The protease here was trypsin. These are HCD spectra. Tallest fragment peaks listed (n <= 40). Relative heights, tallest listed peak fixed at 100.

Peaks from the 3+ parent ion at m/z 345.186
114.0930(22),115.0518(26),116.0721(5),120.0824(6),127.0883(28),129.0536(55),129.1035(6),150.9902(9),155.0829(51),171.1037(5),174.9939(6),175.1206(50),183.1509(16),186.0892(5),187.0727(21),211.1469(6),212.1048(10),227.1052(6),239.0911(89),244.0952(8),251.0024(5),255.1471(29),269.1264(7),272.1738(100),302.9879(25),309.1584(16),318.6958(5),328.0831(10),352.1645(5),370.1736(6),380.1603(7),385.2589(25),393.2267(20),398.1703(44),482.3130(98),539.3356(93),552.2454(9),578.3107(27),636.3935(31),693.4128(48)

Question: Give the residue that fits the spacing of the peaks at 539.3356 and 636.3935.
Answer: With a residue mass of 97.0528, proline (P) matches the gap of 97.0579.

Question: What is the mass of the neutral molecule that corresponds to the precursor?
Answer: Subtract 1.00728 from the m/z and multiply the result by 3: 1032.536 Da.

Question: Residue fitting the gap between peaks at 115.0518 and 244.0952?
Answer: Gap of 129.0434 observed, consistent with residue mass 129.0426 for glutamate (E).

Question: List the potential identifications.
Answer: GGEPGPGPLPR
P(correct): 0.99

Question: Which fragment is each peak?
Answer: 115.0518: b2, 127.0883: int(PG-CO), 155.0829: int(PG), 175.1206: y1, 183.1509: int(PL-CO), 187.0727: int(GE), 211.1469: int(PL), 212.1048: int(GPG), 227.1052: int(EP), 244.0952: b3, 255.1471: y2-NH3, 272.1738: y2, 309.1584: int(PGPG), 318.6958: y6++, 370.1736: a5, 380.1603: b5-H2O, 385.2589: y3, 398.1703: b5, 482.3130: y4, 539.3356: y5, 552.2454: b7, 636.3935: y6, 693.4128: y7

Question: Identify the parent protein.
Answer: Dystrophia myotonica WD repeat-containing protein (DMWD, Q09019), residues 478 to 488.

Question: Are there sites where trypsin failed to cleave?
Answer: There are none.

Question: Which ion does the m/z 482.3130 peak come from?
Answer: The m/z 482.3130 peak is y4, meaning the last 4 residues (PLPR), charge 1+.

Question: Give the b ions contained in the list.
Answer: b2, b3, b5 and b7.